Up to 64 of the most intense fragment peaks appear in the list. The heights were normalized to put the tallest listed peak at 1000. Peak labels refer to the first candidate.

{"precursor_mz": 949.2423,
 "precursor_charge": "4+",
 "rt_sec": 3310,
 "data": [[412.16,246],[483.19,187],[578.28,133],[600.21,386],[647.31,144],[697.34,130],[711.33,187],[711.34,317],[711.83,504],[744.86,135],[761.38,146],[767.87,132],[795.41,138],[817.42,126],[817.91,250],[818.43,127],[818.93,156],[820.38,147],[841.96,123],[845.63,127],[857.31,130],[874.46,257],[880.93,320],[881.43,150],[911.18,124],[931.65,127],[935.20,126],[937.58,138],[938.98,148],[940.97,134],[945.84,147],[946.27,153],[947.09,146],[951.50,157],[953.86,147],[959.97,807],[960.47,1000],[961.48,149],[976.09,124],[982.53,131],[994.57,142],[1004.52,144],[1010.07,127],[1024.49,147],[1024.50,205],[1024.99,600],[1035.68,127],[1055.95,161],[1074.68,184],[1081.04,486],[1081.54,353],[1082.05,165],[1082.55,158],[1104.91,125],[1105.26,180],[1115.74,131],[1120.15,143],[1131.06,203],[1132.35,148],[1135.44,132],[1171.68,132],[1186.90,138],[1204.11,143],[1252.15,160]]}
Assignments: {"960.47": "y(20) 2+", "1024.99": "y(21) 2+", "711.83": "b(13) 2+", "1081.04": "y(22) 2+", "880.93": "y(18) 2+", "412.16": "b(4)", "483.19": "b(5)", "767.87": "b(14) 2+", "1171.68": "y(12)", "982.53": "y(10)-NH3", "697.34": "y(7)", "931.65": "y(19) 2+", "817.42": "b(15) 2+ or y(16) 2+"}
Possible identities:
1) DPAQAPWKELGVEIVIEGTGAFNSLDGSSKHLTAGAK (prob. 90%)
Mods: none
Formula: C168H265N45O55
Share of listed intensity explained: 31%

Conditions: Derived from Euglena gracilis. Protease: trypsin. Fragments were measured at unit resolution, so match them within 0.5 m/z.